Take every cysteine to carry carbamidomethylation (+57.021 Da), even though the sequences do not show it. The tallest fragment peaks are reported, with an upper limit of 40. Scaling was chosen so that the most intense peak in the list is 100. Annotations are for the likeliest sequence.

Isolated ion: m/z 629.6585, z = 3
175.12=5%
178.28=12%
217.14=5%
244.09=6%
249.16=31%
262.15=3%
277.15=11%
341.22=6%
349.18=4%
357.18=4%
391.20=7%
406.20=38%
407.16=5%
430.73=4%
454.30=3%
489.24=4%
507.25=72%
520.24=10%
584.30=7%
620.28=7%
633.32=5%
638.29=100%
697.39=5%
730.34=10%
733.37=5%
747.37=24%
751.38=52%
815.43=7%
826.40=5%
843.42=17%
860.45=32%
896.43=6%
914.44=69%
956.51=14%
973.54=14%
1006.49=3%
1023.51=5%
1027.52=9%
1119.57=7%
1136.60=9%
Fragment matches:
175.12: y1
244.09: internal NE
249.16: a2
262.15: y2
277.15: b2
341.22: internal LNL
349.18: y3
357.18: internal NEL
391.20: b3
406.20: y4
407.16: internal YNE
454.30: internal LNLL
489.24: y5-H2O
507.25: y5
520.24: b4
620.28: y6-H2O
633.32: b5
638.29: y6
730.34: b6-NH3
733.37: y7-H2O
747.37: b6
751.38: y7
843.42: b7-NH3
860.45: b7
896.43: y8-H2O
914.44: y8
956.51: b8-NH3
973.54: b8
1027.52: y9
1119.57: b9-NH3
1136.60: b9
Top candidate: IYNELNLLYIMTGSSR - high, 99%
Chemical formula: C84H135N21O26S; Theoretical neutral mass: 1885.9608 Da; Precursor error: -3.8 ppm; Backbone bonds with an ion: 14 of 15; Protein: Cell division control protein 7 (CDC7, P06243); Position in protein: 87-102; Organism: Saccharomyces cerevisiae; Measured neutral mass: 1885.954 Da

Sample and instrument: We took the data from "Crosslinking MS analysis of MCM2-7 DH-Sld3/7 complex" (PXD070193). The biological material was derived from Saccharomyces cerevisiae. The sample: run type: fraction series; material: purified MCM2-7 double hexamer-Sld3/Sld7 protein complex; treatment: BS3 crosslinking; dose: 5 mM BS3; extract: tryptic peptides, size exclusion enriched crosslinked peptides; fraction: SEC fraction 10. Proteins were cut into peptides with trypsin. The experiment used Orbitrap Fusion Lumos as its mass spectrometer.